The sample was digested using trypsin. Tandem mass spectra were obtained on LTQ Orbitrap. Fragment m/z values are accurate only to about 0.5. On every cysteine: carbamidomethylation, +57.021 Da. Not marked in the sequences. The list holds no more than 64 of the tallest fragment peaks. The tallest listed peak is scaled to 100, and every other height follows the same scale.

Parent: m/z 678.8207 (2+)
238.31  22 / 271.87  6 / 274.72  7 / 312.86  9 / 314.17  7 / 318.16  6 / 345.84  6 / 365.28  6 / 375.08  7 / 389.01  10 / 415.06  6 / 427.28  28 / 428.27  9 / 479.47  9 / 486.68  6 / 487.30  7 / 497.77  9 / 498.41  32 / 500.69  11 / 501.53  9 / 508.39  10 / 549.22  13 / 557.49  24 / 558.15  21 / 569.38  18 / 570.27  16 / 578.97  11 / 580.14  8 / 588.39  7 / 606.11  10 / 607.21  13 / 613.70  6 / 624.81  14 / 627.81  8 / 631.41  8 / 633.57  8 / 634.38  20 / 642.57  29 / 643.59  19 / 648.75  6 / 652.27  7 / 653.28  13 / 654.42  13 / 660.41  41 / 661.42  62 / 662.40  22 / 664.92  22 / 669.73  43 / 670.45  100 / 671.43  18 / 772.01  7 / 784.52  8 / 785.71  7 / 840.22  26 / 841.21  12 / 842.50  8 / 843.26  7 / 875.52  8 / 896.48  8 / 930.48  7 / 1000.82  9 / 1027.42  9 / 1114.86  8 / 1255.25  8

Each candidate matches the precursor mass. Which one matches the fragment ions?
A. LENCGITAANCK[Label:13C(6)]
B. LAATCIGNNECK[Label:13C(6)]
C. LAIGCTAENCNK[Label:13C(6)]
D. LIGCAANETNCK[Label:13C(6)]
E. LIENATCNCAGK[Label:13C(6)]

A
The b and y ion matches total 11 for A, 5 for B, 5 for C, 4 for D and 2 for E.

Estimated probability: 0.99
Fragment assignments: y3 427.28, y3 13C 428.27, y4 498.41, y5 569.38, precursor-H2O++ 669.73, y6 670.45, y6 13C 671.43, b8-NH3 842.50, b9 930.48